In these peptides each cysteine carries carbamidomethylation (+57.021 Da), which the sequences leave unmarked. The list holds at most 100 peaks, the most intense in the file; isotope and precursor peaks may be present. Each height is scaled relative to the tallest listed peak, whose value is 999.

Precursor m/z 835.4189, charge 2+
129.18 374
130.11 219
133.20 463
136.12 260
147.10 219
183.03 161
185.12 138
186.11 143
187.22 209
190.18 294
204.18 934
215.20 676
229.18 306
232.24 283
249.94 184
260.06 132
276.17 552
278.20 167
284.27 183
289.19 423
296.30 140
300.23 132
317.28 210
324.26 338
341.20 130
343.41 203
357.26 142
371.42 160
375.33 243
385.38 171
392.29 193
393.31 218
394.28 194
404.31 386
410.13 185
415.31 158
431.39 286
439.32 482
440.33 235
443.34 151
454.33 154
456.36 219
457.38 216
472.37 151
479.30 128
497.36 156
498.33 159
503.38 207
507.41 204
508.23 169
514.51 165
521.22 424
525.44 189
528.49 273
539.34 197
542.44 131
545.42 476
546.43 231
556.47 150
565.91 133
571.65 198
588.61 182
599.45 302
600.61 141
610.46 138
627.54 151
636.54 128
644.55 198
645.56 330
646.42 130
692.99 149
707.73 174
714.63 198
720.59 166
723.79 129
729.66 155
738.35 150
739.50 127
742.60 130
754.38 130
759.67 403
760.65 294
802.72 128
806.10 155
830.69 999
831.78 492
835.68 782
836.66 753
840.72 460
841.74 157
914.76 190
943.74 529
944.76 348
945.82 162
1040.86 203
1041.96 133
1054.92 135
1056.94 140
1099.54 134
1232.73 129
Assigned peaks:
y8	830.69
y2	204.18
y9	943.74
y8 isotope	831.78
b4	439.32
y5	545.42
b7	840.72
y7	759.67
y1-H2O	129.18
y9 isotope	944.76
b3	324.26
b5	599.45
y4	431.39
y5 isotope	546.43
y1	147.10
y3	317.28
y2-NH3	187.22
y6	644.55
b7 isotope	841.74
y6-NH3	627.54
b5 isotope	600.61
a3	296.30
Match: [Gln->pyro-Glu]-QIVDCQLADVNNIGK
Reliability: almost certain
Modifications: cyclisation to pyroglutamate on the N-terminus
Monoisotopic mass: 1668.8141 Da
Intensity explained: 32%
Bonds covered: 12 of 14
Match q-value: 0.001
Neutral mass: 1668.823 Da
Order not shown by the fragments: Q1-V3

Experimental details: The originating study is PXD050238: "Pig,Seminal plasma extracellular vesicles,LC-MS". Taxon: Sus scrofa domesticus. Conditions of this sample: strain: Yorkshire; material: seminal plasma extracellular vesicles; extract: ultracentrifugation-isolated vesicles, urea lysis, FASP trypsin digest. Proteins were digested with trypsin. Acquisition details: instrument Orbitrap Fusion, fragmentation HCD. Fragment masses are of low resolution, good to about 0.5 m/z.